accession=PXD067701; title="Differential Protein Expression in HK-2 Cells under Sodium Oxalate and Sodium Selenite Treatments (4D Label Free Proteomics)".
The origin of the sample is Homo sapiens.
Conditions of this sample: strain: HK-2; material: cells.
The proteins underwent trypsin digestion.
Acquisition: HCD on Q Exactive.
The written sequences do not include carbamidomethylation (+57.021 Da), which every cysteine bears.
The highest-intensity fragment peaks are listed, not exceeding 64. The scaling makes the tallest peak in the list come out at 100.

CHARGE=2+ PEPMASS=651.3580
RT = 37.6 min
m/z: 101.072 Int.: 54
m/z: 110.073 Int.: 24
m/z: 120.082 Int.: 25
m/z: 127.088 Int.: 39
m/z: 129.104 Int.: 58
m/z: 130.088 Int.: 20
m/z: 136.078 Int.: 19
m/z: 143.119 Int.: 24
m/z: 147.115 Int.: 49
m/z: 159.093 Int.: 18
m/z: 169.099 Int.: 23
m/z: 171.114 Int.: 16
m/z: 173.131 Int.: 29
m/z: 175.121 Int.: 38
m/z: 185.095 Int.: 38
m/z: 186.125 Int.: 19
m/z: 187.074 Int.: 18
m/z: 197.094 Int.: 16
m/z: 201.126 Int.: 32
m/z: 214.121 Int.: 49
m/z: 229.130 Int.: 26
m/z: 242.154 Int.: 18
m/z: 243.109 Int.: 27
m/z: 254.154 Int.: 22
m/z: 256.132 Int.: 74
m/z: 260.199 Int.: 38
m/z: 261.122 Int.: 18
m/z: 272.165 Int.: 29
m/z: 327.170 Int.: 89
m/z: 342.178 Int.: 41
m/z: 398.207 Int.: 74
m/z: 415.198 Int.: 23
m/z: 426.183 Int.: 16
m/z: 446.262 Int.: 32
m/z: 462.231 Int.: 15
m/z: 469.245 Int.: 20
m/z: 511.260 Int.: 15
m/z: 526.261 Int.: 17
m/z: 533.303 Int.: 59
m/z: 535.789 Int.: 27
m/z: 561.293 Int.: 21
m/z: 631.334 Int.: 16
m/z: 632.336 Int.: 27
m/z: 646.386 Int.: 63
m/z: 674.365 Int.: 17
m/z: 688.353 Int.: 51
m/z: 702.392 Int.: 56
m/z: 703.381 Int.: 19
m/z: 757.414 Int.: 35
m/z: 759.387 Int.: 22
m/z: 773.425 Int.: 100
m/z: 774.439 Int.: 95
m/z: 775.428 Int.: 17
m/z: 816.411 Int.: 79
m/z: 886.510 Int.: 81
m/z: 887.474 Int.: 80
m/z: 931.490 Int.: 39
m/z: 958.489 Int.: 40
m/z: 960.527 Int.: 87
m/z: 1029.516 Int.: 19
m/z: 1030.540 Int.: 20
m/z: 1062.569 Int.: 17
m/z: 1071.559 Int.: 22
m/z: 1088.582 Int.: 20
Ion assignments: {"774.439": "y7", "960.527": "y8", "646.386": "y6", "533.303": "y5", "129.104": "y1-H2O", "101.072": "Q immonium", "147.115": "y1", "214.121": "b2", "342.178": "b3", "260.199": "y2", "757.414": "y7-NH3", "446.262": "y4", "535.789": "y9-H2O 2+", "1071.559": "y9-NH3", "1088.582": "y9", "130.088": "y1-NH3", "186.125": "a2", "159.093": "W immonium", "197.094": "b2-NH3"}
Assignment: VNQWQLSGELK, high
PTMs: none
Formula: C58H92N16O18
Monoisotopic mass: 1300.6776 Da
Precursor mass error: +18.3 ppm
Backbone bonds with an ion: 8 of 10
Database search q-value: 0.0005
From protein: THO complex subunit 6 (THOC6, Q86W42)
Precursor neutral mass: 1300.701 Da
Order not fixed by the main ion series: V1-N2, G8-E9